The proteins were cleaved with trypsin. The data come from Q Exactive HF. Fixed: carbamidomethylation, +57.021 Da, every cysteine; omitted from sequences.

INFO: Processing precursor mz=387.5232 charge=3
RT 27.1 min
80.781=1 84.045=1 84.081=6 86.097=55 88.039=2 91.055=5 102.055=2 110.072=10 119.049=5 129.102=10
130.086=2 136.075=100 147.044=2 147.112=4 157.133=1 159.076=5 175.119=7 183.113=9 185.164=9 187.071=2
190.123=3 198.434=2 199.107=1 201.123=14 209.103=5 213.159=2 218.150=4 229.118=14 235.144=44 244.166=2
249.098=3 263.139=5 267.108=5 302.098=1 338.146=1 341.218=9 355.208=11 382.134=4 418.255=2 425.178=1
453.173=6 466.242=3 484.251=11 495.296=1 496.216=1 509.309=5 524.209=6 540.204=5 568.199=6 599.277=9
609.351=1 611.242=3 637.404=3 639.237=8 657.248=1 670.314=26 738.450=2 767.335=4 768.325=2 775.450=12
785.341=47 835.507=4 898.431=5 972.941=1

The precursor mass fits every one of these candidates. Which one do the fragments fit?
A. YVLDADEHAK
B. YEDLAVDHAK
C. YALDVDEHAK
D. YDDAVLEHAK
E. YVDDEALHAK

The answer is YVLDADEHAK, option A. The number of matched b and y ions is 9 for A, 3 for B, 5 for C, 4 for D and 5 for E.

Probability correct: 0.99
Peak labels:
84.045 immonium E-H2O
84.081 immonium K-NH3
86.097 immonium L/I
88.039 immonium D
102.055 immonium E
110.072 immonium H
129.102 y1-H2O
130.086 y1-NH3
136.075 immonium Y
147.112 y1
159.076 internal DA-CO
185.164 internal VL-CO
187.071 internal DA
201.123 y2-NH3
209.103 internal HA
213.159 internal VL
218.150 y2
235.144 a2
249.098 internal EH-H2O
263.139 b2
267.108 internal EH
302.098 internal DAD
338.146 internal EHA
355.208 y3
382.134 internal DEH
453.173 internal ADEH
466.242 y4-H2O
484.251 y4
599.277 y5
670.314 y6
767.335 y7-H2O
785.341 y7
898.431 y8
Looks chimeric with: VEVPTKPAPPK [z=3] - b2 229.118, y2 244.166, y3 341.218, y5 509.309, y6 637.404, y7 738.450, y8 835.507